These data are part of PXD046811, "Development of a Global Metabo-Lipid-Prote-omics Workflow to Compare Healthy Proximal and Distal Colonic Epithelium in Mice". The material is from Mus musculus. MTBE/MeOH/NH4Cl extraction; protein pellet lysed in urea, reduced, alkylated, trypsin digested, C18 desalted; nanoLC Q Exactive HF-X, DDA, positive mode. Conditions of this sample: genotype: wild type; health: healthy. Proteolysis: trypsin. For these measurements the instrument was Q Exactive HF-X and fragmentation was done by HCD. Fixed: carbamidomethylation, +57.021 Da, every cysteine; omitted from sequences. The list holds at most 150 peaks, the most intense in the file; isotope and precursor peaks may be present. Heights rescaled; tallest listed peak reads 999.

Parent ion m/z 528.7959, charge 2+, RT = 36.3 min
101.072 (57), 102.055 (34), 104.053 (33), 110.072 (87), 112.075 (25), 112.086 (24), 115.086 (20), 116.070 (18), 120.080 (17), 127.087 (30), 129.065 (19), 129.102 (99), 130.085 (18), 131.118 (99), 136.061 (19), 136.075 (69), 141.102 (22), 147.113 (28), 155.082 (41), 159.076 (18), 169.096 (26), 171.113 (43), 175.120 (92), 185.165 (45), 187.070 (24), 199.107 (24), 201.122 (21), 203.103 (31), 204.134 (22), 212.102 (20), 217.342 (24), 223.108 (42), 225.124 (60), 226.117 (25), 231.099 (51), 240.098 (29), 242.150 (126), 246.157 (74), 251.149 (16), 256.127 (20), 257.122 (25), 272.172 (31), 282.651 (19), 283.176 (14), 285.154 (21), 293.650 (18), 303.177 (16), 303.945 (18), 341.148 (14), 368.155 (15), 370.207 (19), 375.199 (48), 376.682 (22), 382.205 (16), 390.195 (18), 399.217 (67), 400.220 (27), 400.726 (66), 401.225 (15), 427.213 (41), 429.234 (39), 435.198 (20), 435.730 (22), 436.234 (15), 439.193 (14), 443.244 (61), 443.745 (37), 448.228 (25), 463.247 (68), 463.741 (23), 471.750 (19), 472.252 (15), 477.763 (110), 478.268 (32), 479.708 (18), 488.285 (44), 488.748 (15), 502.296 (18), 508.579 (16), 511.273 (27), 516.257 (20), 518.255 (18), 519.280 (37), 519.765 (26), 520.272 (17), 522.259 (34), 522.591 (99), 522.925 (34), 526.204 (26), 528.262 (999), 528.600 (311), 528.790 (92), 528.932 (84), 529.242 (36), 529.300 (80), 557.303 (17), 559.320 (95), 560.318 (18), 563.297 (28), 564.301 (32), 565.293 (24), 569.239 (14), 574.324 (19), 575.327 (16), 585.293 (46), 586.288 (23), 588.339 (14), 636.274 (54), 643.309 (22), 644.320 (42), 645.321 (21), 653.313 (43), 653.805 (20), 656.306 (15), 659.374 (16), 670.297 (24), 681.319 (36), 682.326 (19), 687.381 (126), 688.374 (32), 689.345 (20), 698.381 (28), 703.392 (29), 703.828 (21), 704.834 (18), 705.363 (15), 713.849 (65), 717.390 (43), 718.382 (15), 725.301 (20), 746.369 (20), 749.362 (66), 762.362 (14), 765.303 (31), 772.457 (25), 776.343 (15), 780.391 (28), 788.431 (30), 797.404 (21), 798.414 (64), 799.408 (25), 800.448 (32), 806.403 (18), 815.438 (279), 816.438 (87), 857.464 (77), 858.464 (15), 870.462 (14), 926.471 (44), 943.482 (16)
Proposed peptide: LQQQALEAR
Certainty: 0.99
Modified residues: none; Theoretical neutral mass: 1055.5724 Da; Mass error: +4.6 ppm; Matched intensity: 23%; Backbone bonds with an ion: 7 of 8; Protein: Large ribosomal subunit protein mL64 (Gadd45gip1, Q9CR59); Residues: 105-113; Neutral mass: 1055.577 Da; Residues whose order the peaks leave open: L1-Q2
Matched peaks: [(175.120, "y1"), (246.157, "y2"), (375.199, "y3"), (488.285, "y4"), (559.320, "y5"), (687.381, "y6"), (815.438, "y7"), (242.150, "b2"), (370.207, "b3"), (798.414, "y7-NH3"), (399.217, "y7-H2O 2+"), (926.471, "y8-NH3"), (463.247, "y8-H2O 2+"), (463.741, "y8-NH3 2+"), (225.124, "b2-NH3"), (528.790, "precursor 2+"), (101.072, "imm Q"), (102.055, "imm E"), (112.086, "imm R-NH3"), (816.438, "y7 isotope")]